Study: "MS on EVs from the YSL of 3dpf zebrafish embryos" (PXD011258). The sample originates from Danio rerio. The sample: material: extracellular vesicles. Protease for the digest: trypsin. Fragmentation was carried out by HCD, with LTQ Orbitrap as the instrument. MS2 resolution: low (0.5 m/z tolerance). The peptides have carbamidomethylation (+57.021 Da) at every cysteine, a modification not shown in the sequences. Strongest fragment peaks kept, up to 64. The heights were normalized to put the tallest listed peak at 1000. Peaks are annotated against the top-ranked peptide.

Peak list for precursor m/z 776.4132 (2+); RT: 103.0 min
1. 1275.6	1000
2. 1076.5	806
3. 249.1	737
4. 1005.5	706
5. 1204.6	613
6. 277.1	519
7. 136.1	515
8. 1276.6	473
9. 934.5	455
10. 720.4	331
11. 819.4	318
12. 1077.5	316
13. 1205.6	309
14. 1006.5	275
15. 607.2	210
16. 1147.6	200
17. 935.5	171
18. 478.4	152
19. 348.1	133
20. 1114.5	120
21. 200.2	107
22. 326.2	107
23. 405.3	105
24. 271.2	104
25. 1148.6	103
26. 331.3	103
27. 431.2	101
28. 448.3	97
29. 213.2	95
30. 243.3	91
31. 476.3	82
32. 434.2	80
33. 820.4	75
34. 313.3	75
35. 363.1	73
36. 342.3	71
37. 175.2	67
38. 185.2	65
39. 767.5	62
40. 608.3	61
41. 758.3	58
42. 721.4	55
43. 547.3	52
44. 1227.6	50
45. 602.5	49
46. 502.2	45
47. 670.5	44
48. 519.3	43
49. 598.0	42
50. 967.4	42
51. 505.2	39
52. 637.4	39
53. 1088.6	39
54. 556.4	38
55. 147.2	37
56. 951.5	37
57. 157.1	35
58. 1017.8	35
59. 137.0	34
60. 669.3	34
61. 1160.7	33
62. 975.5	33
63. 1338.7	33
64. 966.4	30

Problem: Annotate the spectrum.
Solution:
- y1, 175.2
- y3, 331.3
- y4, 478.4
- y5, 607.2
- y6, 720.4
- y7, 819.4
- y8, 934.5
- y9, 1005.5
- y10, 1076.5
- y11, 1147.6
- y12, 1204.6
- y13, 1275.6
- b2, 277.1
- b3, 348.1
- b4, 405.3
- b5, 476.3
- b6, 547.3
- y1-H2O, 157.1
- y3-H2O, 313.3
- a2, 249.1
- a5, 448.3
- a6, 519.3
- p-H2O++, 767.5
- y5 M+1, 608.3
- y6 M+1, 721.4
- y7 M+1, 820.4
- y8 M+1, 935.5
- y9 M+1, 1006.5
- y10 M+1, 1077.5
- y11 M+1, 1148.6
- y12 M+1, 1205.6
- y13 M+1, 1276.6

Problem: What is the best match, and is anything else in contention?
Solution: YLAGAAADVIEFGVR (confident, 99%)

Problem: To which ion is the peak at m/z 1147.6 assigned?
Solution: Peak at m/z 1147.6, assigned y11: the last 11 residues (AAADVIEFGVR), charge 1+.